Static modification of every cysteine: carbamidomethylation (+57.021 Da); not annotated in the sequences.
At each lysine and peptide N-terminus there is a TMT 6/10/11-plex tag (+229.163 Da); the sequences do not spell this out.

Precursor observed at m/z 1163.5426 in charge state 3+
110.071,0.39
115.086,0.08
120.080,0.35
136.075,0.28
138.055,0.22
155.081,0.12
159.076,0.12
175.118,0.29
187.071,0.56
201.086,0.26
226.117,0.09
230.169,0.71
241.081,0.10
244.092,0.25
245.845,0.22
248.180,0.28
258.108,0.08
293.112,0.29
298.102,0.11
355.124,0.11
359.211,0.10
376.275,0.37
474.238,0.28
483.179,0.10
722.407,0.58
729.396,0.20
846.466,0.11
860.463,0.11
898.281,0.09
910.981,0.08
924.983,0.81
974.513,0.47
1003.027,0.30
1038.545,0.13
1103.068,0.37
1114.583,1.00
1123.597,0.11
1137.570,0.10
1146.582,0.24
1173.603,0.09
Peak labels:
ion	m/z
b1	359.21
b2	474.24
b5	729.40
b9(2+)	722.41
b11(2+)	860.46
b12(2+)	924.98
b13(2+)	974.51
b14(2+)	1003.03
b15(2+)	1038.55
b16(2+)	1103.07
b17(2+)	1146.58
y2-18	293.11
b17-18(2+)	1137.57
int. SA	159.08
int. EG	187.07
int. AE	201.09
int. GEG	244.09
int. GAE	258.11
immonium F	120.08
immonium Y	136.08
tag ion	230.17
Match: EDLAALEKDFEEVGAESAEGAGEGEGEEY (0.90)
Modified residues: only the fixed ones | Molecular formula: C143[13C]8H228N32[15N]2O60 | Mass error: +0.4 ppm | Share of listed intensity explained: 63% | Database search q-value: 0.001 | Observed mass: 3487.606 Da

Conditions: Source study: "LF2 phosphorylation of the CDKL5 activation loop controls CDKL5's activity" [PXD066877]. This sample is of Chlamydomonas reinhardtii origin. The proteins were cleaved with trypsin. Fragmentation by HCD.